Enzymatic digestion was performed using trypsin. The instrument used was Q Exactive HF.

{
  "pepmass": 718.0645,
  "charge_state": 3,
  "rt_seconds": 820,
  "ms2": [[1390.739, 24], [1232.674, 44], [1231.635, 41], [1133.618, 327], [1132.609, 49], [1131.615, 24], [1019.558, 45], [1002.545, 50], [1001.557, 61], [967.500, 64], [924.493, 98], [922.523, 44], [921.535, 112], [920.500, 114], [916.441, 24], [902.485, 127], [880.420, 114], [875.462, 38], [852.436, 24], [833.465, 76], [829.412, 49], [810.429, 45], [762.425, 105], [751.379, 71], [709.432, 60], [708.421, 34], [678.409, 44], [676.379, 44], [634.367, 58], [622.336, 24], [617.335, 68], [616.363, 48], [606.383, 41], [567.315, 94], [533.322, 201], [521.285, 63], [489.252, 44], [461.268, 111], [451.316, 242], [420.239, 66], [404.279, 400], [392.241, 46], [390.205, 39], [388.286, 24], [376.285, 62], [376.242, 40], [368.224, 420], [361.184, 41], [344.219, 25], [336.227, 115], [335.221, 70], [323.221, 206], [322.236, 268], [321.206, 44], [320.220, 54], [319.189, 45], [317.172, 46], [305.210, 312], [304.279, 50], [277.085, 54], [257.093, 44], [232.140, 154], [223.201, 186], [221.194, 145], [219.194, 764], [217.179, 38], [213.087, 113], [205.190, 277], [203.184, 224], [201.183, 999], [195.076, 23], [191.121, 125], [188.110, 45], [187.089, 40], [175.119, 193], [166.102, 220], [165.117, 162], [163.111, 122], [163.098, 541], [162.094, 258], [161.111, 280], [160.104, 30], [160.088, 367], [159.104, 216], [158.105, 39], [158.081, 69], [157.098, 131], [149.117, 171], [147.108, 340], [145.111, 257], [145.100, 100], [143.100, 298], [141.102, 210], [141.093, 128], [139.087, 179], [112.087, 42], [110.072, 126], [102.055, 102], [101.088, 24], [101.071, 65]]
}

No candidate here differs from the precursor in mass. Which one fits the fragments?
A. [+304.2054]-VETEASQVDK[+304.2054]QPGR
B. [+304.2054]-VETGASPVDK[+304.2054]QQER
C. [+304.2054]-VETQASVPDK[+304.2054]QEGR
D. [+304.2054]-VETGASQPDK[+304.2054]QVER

[+304.2054]-VETQASVPDK[+304.2054]QEGR (C).

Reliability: 99%
Peak annotations:
b1 404.279
y7 1133.618
intact tag 305.210
b2 533.322
y1 175.119
y2 232.140
b6-H2O 902.485
b6 920.500
y5 921.535
y5++ 461.268
b4 762.425
E immonium 102.055
y7++ 567.315
b5 833.465
Q immonium 101.071
a1 376.285
b7-H2O 1001.557
b3 634.367
b7-NH3 1002.545
b3-H2O 616.363
y12++ 810.429
b7 1019.558
y8 1232.674
R-NH3 immonium 112.087
y3 361.184
a3 606.383
b9 1231.635
y10 1390.739